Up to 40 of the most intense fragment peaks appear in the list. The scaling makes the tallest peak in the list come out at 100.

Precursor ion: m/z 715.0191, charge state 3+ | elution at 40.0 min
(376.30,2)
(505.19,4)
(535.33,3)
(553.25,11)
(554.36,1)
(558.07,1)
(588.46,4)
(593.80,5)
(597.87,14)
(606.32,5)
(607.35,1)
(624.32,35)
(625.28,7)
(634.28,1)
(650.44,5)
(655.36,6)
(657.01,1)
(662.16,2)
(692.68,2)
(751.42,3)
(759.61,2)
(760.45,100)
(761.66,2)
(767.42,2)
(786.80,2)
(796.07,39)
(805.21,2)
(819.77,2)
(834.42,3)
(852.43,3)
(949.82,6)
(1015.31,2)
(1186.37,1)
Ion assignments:
505.19: y2
535.33: b6-18
553.25: b6
554.36: b6 iso1
597.87: y8^2
606.32: b7-18
607.35: b7-18 iso1
624.32: b7
625.28: b7 iso1
634.28: y3
655.36: y9^2
751.42: y11-18^2
760.45: y11^2
786.80: y12-18^2
796.07: y12^2
834.42: b9
852.43: y13^2
Possible sequences: {"SSPPAIAPLDPTDSC[Carbamidomethyl]EEK[TMT6plex]": "probable"}
Chemical formula: C88[13C]4H148N21[15N]O34S
Theoretical neutral mass: 2142.0354 Da
Intensity explained: 86%
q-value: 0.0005
Taxon: Mus musculus
Precursor neutral mass: 2142.035 Da
Residues whose order the peaks leave open: S1-A5, P8-L9, P11-C15, E17-K18

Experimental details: Species listed for the study: Homo sapiens and Mus musculus. Sample conditions: material: sorted blood reticulocytes; method: TMT multiplexed, SPS-MS3 with FAIMS; fraction: BPRP fraction 04. Digestion protease: trypsin. Fragmentation by CID. MS2 resolution: low (0.5 m/z tolerance).